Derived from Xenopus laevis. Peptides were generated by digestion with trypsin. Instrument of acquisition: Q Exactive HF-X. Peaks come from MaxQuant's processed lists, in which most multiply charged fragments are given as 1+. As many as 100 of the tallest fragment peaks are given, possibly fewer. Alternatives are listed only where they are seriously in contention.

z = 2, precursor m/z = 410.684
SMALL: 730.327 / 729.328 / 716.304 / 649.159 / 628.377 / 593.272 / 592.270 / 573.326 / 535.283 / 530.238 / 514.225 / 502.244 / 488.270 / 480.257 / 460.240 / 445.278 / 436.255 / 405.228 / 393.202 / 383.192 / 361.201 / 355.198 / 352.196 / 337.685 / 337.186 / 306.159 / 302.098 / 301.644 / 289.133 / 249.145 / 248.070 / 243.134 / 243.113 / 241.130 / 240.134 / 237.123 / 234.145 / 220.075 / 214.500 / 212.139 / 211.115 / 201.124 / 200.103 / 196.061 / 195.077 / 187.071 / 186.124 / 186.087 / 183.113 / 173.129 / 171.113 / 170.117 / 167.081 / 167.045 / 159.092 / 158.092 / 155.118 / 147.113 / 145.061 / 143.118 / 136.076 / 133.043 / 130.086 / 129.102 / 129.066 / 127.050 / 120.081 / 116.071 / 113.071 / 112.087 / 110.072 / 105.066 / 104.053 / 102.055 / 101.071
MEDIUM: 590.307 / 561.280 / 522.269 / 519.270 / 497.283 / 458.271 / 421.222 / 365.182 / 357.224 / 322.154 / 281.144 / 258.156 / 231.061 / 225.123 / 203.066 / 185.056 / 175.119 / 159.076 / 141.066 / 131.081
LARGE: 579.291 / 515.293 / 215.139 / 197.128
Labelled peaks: [(175.12, "y1"), (306.16, "y2"), (405.23, "y3"), (519.27, "y4"), (590.31, "y5"), (231.06, "b2"), (302.10, "b3"), (158.09, "y1-17"), (289.13, "y2-17"), (502.24, "y4-17"), (203.07, "a2"), (104.05, "immonium M"), (112.09, "immonium R-17")]
Sequences that fit:
  DDANVMR - high
PTMs: none
Calculated monoisotopic mass: 819.3545 Da
Intensity explained: 16%
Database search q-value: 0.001
Neutral mass: 819.353 Da
Peptide ends: one end was not made by the enzyme
Order taken from the database: none